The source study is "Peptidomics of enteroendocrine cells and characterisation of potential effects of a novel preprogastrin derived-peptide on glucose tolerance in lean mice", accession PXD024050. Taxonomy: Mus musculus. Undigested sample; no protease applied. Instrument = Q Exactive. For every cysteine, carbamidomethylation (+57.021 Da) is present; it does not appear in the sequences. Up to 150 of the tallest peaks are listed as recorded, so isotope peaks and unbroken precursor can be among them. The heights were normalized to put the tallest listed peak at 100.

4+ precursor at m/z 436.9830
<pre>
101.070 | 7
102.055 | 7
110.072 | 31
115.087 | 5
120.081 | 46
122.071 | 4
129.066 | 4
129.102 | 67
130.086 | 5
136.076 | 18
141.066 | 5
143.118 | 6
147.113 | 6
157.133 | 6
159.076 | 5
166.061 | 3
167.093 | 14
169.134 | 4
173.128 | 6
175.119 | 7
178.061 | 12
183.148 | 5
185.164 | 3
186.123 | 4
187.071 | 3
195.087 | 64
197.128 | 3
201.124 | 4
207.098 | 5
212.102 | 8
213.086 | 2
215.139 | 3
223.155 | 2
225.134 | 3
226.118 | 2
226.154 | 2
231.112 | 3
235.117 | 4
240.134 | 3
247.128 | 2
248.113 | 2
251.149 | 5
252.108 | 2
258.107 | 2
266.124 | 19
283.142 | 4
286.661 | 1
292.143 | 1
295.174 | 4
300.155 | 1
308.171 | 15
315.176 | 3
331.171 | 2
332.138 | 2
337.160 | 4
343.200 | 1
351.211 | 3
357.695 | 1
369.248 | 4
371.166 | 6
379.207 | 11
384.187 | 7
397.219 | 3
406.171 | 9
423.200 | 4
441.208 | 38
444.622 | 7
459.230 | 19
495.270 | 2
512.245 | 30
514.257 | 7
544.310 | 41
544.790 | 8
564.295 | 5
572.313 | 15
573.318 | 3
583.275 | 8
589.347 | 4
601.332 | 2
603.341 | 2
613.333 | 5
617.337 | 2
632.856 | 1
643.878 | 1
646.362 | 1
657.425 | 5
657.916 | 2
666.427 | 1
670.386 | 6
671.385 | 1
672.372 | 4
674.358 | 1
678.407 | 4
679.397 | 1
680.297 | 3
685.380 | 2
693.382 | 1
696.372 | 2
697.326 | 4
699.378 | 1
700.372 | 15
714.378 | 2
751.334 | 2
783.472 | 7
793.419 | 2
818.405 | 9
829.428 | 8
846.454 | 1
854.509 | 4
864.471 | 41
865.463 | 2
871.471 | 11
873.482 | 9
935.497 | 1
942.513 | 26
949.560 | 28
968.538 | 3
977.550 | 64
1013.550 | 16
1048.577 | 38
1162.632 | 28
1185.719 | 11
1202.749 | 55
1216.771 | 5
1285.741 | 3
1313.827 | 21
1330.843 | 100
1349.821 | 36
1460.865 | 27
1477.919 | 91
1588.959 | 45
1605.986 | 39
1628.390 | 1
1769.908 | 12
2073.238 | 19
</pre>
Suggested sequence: GHGKKVADALANAAGHLD
Estimated probability: 0.99
Formula: C74H121N25O24
Monoisotopic mass: 1743.9016 Da
Error: +0.7 ppm
Matched intensity: 29%
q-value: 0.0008
Neutral mass: 1743.903 Da
Stretches of unproven order: G1-H2, K4-A7, L17-D18
Labelled peaks: y2+ at 247.13 | y3+ at 384.19 | y4+ at 441.21 | y5+ at 512.25 | y6++ at 292.14 | y7+ at 697.33 | b2+ at 195.09 | b3+ at 252.11 | b7+ at 678.41 | b8++ at 397.22 | b9+ at 864.47 | b10+ at 977.55 | b12+ at 1162.63 | b13++ at 617.34 | y4-H2O+ at 423.20 | y4-H2O++ at 212.10 | y6-H2O++ at 283.14 | y7-NH3+ at 680.30 | y8-NH3+ at 751.33 | y14-H2O++ at 674.36 | b9-H2O+ at 846.45 | a2+ at 167.09 | a10+ at 949.56 | internal ADA at 258.11 | internal AGH at 266.12 | internal DAL at 300.16 | internal GHL at 308.17 | internal AAGH at 337.16 | internal AGHL at 379.21 | Imm-H at 110.07